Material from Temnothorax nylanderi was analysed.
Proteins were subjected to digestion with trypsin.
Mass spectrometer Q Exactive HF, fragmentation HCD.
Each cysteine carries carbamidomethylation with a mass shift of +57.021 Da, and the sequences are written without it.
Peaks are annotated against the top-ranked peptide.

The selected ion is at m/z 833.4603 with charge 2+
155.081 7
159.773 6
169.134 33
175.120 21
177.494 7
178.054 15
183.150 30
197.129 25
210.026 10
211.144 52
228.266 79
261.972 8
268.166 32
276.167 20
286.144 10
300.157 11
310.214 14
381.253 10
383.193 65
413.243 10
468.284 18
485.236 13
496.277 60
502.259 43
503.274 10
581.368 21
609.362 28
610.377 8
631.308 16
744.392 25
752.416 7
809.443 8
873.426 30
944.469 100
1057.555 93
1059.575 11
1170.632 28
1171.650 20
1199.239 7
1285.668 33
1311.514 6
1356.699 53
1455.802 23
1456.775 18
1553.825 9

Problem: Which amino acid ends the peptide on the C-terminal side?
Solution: R, arginine.

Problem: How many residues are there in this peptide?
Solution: Residue count: 15.

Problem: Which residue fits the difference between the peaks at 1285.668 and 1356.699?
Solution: A gap of 71.031 fits alanine (A), residue mass 71.037.

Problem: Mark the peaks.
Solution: y1 +R = 175.120, y2 +T = 276.167, y4 +PE = 502.259, y5 +E = 631.308, y6 +I = 744.392, y7 +E = 873.426, y8 +A = 944.469, y9 +I = 1057.555, y10 +I = 1170.632, y11 +D = 1285.668, y12 +A = 1356.699, b2 +IP = 211.144, b3 +V = 310.214, b4 +A = 381.253, b5 +D = 496.277, b6 +I = 609.362, y4-NH3 = 485.236, a2 = 183.150, a5 = 468.284, a6 = 581.368, PV-CO internal = 169.134, PV internal = 197.129, PVA internal = 268.166, ADI internal = 300.157, PVAD internal = 383.193, ADII internal = 413.243

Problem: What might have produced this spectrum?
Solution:
  IPVADIIAEIEPETR (prob. 99%)

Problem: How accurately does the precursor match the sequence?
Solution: The mass error is +4.5 ppm, as the calculated m/z is 833.4565.

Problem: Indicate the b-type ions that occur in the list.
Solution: b2, b3, b4, b5 and b6.